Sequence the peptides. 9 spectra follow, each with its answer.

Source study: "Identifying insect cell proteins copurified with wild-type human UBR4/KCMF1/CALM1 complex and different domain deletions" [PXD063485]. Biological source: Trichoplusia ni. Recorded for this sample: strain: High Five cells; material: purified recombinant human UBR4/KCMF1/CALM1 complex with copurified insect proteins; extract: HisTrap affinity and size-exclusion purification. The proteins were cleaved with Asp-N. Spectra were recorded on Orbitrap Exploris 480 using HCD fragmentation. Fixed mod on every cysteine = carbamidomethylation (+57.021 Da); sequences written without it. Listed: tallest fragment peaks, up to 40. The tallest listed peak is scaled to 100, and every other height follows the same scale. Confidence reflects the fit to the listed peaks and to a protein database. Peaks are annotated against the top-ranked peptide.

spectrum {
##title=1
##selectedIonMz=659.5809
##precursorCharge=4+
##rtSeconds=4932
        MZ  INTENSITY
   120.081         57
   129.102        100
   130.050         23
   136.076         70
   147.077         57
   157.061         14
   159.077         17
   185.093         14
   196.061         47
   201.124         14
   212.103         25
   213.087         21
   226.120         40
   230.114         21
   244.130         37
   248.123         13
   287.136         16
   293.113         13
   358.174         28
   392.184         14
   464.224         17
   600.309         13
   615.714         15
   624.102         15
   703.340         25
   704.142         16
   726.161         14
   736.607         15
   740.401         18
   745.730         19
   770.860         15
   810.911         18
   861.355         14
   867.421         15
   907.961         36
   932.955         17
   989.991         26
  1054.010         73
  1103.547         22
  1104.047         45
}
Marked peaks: 230.114 y2 +NP, 244.130 b2 +DK, 358.174 b3 +N, 907.961 b16^2, 1054.010 b18^2 +YE, 1103.547 b19^2 +V, 212.103 y2-H2O, 213.087 y2-NH3, 226.120 b2-H2O, 287.136 internal SQA, 392.184 internal YEV, 120.081 Imm-F, 136.076 Imm-Y, 1104.047 b19^2+i
Interpretation: DKNPNEGEKFKQISQAYEVLSNP
Chance of being right: 0.90

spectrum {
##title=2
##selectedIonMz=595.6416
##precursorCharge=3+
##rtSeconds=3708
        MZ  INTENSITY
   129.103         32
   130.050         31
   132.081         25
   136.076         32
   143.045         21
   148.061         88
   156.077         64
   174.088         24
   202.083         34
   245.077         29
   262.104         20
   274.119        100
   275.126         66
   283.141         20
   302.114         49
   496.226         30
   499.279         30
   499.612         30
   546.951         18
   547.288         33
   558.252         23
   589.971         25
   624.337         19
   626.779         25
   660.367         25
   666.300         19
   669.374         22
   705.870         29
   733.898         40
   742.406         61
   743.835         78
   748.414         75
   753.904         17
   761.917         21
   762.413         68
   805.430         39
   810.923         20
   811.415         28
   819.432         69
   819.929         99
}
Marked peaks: 148.061 y1 +E, 262.104 y2 +N, 742.406 y11^2, 302.114 b2 +DW, 624.337 b9^2, 705.870 b10^2 +Y, 762.413 b11^2 +I, 819.432 b12^2 +N, 130.050 y1-H2O, 245.077 y2-NH3, 733.898 y11-NH3^2, 753.904 b11-NH3^2, 810.923 b12-NH3^2, 274.119 a2, 589.971 prec-NH3^3, 136.076 Imm-Y, 819.929 b12^2+i
Interpretation: DWIRYTQKRYINE
Chance of being right: 0.90

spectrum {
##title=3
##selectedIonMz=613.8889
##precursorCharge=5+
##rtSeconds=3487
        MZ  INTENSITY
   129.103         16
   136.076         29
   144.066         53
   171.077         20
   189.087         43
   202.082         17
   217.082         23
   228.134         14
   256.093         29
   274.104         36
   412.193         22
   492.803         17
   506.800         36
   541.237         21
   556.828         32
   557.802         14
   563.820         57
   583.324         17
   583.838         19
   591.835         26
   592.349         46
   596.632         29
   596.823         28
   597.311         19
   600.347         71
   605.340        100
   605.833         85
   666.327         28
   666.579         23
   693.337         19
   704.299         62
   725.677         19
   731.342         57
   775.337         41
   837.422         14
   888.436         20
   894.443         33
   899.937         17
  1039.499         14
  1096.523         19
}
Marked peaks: 412.193 y3 +HQQ, 541.237 y4 +E, 704.299 y5 +Y, 775.337 y6 +A, 899.937 y16^2, 217.082 b2 +DT, 274.104 b3 +G, 1039.499 b20^2, 693.337 b20^3, 1096.523 b21^2 +N, 731.342 b21^3, 256.093 b3-H2O, 189.087 a2, 228.134 internal GGL, 136.076 Imm-Y
Interpretation: DTGMPAHSPHVHPGRSWGGLNVAYEHQQ
Chance of being right: 0.90

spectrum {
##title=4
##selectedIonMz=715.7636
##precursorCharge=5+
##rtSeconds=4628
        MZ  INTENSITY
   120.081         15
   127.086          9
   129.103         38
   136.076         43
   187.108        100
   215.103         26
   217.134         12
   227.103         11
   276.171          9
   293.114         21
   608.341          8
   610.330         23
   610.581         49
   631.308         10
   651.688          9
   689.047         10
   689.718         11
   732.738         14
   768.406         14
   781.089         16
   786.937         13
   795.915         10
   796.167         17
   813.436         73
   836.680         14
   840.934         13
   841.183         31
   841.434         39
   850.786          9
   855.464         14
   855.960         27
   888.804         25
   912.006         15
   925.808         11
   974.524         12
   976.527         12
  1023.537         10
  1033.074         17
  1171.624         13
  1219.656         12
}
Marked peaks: 786.937 y12^2, 855.464 y13^2 +H, 912.006 y14^2 +L, 608.341 y14^3, 976.527 y15^2 +E, 1033.074 y16^2 +L, 689.047 y16^3, 781.089 y18^3 +FE, 1219.656 y19^2 +P, 813.436 y19^3, 888.804 y21^3 +PE, 974.524 y23^3 +KE, 1023.537 y24^3 +F, 215.103 b2 +DV, 187.108 a2, 227.103 internal EP, 276.171 internal FK, 293.114 internal YE, 120.081 Imm-F, 136.076 Imm-Y, 855.960 y13^2+i
Interpretation: DVYEFKEPEPFELELHDEKKKRTHRIFD
Chance of being right: 0.90

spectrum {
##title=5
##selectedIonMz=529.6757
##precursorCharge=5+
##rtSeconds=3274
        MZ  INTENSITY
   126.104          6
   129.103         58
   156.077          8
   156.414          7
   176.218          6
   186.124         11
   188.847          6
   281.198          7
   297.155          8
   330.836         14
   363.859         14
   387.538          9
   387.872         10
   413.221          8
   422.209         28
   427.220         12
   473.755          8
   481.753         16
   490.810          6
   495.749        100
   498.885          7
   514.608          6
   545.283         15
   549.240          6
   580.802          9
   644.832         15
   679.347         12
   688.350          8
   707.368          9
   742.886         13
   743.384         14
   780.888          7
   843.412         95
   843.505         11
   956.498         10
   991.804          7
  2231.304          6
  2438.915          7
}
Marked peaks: 843.412 y7, 422.209 y7^2, 956.498 y8 +I, 707.368 y13^2, 742.886 y14^2 +A, 427.220 b6^2, 495.749 b7^2 +H, 330.836 b7^3, 545.283 b8^2 +V, 363.859 b8^3, 580.802 b9^2 +A, 387.538 b9^3, 644.832 b11^2 +AG, 688.350 b12^2 +S, 780.888 b14^2 +QG, 679.347 b12-H2O^2, 186.124 internal GK, 387.872 b9^3+i, 743.384 y14^2+i
Interpretation: DRRYVYHVAAGSQGKIPQERGAW
Chance of being right: 0.90

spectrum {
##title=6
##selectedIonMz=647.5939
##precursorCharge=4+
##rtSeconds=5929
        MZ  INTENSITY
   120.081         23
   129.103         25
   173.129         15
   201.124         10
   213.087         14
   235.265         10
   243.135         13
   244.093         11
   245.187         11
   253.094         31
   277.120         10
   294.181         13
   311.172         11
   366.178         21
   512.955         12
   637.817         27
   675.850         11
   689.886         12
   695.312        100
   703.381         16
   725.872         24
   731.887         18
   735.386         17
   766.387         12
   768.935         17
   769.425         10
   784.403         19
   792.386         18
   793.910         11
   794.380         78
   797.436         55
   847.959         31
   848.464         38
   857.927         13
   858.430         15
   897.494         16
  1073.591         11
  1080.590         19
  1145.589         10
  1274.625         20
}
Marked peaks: 245.187 y2 +LL, 512.955 y13^3, 797.436 y14^2 +G, 847.959 y15^2 +T, 897.494 y16^2 +V, 253.094 b2 +DH, 366.178 b3 +I, 695.312 b8, 794.380 b9 +V, 766.387 a9, 173.129 internal VT-CO, 201.124 internal VT, 213.087 internal PD, 243.135 internal EL, 277.120 internal FE, 120.081 Imm-F, 848.464 y15^2+i
Interpretation: DHIGTGGGVVTGPDLYRVSGKFELL
Chance of being right: 0.90

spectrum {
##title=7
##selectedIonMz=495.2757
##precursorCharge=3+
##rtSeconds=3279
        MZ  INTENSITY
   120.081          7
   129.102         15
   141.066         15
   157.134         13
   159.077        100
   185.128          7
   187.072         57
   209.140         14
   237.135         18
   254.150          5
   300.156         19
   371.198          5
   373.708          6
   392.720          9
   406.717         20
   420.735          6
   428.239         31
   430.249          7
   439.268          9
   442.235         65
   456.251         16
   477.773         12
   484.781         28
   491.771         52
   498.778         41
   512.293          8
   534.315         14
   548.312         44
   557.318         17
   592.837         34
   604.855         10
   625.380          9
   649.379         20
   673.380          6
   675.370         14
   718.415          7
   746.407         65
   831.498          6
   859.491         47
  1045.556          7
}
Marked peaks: 439.268 y4, 673.380 y6 +PH, 557.318 y11^2, 592.837 y12^2 +A, 649.379 y13^2 +L, 187.072 b2 +DA, 300.156 b3 +L, 442.235 b5 +AA, 1045.556 b11, 185.128 y2-H2O, 477.773 y9-NH3^2, 159.077 a2
Interpretation: DALAAARAAPHHVLA
Chance of being right: 0.90

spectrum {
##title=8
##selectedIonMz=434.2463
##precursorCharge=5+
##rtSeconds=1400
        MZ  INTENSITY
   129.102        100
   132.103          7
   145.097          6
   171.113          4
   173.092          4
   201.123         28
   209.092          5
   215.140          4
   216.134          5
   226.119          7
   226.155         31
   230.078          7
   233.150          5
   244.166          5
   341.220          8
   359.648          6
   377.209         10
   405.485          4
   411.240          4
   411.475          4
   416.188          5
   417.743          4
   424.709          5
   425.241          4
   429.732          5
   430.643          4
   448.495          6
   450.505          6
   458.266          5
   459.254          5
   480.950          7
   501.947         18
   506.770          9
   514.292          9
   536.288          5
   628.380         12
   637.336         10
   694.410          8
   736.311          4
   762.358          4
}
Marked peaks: 244.166 y2 +KP, 341.220 y3 +P, 171.113 y3^2, 506.770 y9^2, 411.240 y18^5, 459.254 b4, 514.292 b9^2, 226.155 y2-H2O, 425.241 y4-NH3, 226.119 b2-H2O, 216.134 a2, 430.643 prec-H2O^5
Interpretation: DKSKPKIETKPEKESTPKP
Chance of being right: 0.90

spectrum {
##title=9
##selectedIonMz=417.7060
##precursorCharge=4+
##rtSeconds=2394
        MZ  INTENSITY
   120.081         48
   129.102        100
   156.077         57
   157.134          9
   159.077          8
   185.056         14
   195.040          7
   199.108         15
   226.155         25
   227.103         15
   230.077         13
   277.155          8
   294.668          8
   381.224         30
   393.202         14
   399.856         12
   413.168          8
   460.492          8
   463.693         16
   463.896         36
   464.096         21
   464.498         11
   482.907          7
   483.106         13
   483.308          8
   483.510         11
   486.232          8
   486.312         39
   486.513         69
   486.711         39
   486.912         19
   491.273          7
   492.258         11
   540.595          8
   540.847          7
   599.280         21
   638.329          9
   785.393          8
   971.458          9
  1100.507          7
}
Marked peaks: 156.077 y1 +H, 381.224 y3 +PK, 638.329 y5 +EQ, 785.393 y6 +F, 393.202 y6^2, 971.458 y8 +GE, 486.232 y8^2, 1100.507 y9 +E, 599.280 y10^2 +P, 399.856 y10^3, 230.077 b2 +DN, 491.273 y4-H2O, 492.258 y4-NH3, 413.168 internal PEGE, 120.081 Imm-F
Interpretation: DNLKPEGEFEQPKH
Chance of being right: 0.99